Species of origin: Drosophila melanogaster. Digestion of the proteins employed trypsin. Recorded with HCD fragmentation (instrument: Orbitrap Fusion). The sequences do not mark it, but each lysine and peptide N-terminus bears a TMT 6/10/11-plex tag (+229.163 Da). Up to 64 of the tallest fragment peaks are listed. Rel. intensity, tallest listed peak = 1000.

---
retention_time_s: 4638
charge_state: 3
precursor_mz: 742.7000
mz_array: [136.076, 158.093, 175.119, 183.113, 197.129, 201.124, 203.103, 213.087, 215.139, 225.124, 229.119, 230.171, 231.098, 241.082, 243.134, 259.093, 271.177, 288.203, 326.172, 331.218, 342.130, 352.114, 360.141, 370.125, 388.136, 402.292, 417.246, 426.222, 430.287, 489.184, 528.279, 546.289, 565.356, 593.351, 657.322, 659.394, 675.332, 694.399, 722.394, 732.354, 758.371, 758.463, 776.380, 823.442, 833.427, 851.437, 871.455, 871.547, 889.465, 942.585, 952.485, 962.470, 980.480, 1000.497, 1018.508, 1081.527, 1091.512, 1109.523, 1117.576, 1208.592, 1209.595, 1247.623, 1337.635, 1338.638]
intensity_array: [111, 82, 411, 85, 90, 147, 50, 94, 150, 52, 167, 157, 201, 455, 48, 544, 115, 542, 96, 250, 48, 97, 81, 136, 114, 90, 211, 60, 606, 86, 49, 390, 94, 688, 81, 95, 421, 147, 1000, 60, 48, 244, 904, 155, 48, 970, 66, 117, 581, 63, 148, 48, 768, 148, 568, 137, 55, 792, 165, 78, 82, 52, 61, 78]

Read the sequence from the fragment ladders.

The uncharged mass of the precursor at m/z 742.7000 (3+) is 2225.078 Da.

y-ion series, C-terminus onward, starting at 19.018 (water plus a proton):
y1 175.119: +156.101 = R
y2 288.203: +113.084 = L/I
y3 417.246: +129.043 = E
y4 546.289: +129.043 = E
y5 675.332: +129.043 = E
y6 776.380: +101.048 = T
y7 889.465: +113.085 = L/I
y8 1018.508: +129.043 = E
y9 1117.576: +99.068 = V
MH+ exceeds the last y ion by 1108.51, corresponding to an unassigned stretch

b ions: N-terminus first, starting mass one proton (1.007):
b1 331.218: +330.211 = T with the terminal +229.16
b2 430.287: +99.069 = V
b3 593.351: +163.064 = Y
b4 722.394: +129.043 = E
b5 851.437: +129.043 = E
b6 980.480: +129.043 = E
b7 1109.523: +129.043 = E
b8 1208.592: +99.069 = V
b9 1337.635: +129.043 = E

The matching peptide is TVYEEEEVELTEEEIR; 2225.079 Da is its calculated mass. Note that the steps do not separate L from I.

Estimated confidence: almost certain
Annotated peaks: Imm-Y at 136.08, y(1)-NH3 at 158.09, y(1) at 175.12, int. LT-H2O at 197.13, int. EV-CO at 201.12, int. TE-CO at 203.10, int. TE-H2O at 213.09, int. LT at 215.14, int. EL-H2O at 225.12, int. EV at 229.12, cleaved tag at 230.17, int. TE at 231.10, int. EE-H2O at 241.08, int. EL at 243.13, int. EE at 259.09, y(2)-NH3 at 271.18, y(2) at 288.20, b(1) at 331.22, int. TEE-H2O at 342.13, int. TEE at 360.14, int. EEE-H2O at 370.13, int. EEE at 388.14, a(2) at 402.29, y(3) at 417.25, b(2) at 430.29, int. TEEE at 489.18, y(4)-H2O at 528.28, y(4) at 546.29, a(3) at 565.36, b(3) at 593.35, y(5)-H2O at 657.32, y(5) at 675.33, a(4) at 694.40, b(4) at 722.39, y(6)-H2O at 758.37, y(6) at 776.38, a(5) at 823.44, b(5)-H2O at 833.43, b(5) at 851.44, y(7)-H2O at 871.46, y(7) at 889.47, a(6) at 952.49, b(6)-H2O at 962.47, b(6) at 980.48, y(8)-H2O at 1000.50, y(8) at 1018.51, a(7) at 1081.53, b(7)-H2O at 1091.51, b(7) at 1109.52, y(9) at 1117.58, b(8) at 1208.59, b(8) isotope at 1209.60, b(9) at 1337.64, b(9) isotope at 1338.64